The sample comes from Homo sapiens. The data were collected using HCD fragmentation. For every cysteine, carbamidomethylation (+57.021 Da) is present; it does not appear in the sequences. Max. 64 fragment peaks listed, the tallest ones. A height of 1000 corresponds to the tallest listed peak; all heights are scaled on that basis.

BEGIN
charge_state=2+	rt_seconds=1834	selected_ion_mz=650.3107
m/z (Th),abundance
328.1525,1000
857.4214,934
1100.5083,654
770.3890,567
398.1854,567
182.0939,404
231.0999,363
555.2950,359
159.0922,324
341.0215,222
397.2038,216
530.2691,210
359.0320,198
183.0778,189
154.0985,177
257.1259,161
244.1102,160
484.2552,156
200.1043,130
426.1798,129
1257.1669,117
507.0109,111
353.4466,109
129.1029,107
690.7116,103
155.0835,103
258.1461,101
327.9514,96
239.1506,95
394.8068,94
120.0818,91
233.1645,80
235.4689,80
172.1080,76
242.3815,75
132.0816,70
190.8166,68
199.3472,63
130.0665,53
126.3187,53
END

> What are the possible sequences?
  QAGWSSQARPPD 0.99

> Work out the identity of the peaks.
231.10 y2 | 328.15 y3 | 484.26 y4 | 555.30 y5 | 770.39 y7 | 857.42 y8 | 1100.51 y10 | 200.10 b2 | 257.13 b3 | 182.09 b2-H2O | 183.08 b2-NH3 | 426.18 b4-NH3 | 172.11 a2 | 244.11 int GW | 159.09 W immonium

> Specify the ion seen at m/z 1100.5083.
The annotation at m/z 1100.5083 is y10, which stands for the last 10 residues (GWSSQARPPD), charge 1+.

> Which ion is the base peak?
m/z 328.1525 is labelled y3, which refers to the last 3 residues (PPD), charge 1+.

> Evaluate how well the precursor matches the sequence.
The theoretical value, m/z 650.3075, yields a relative error of +5.0 ppm.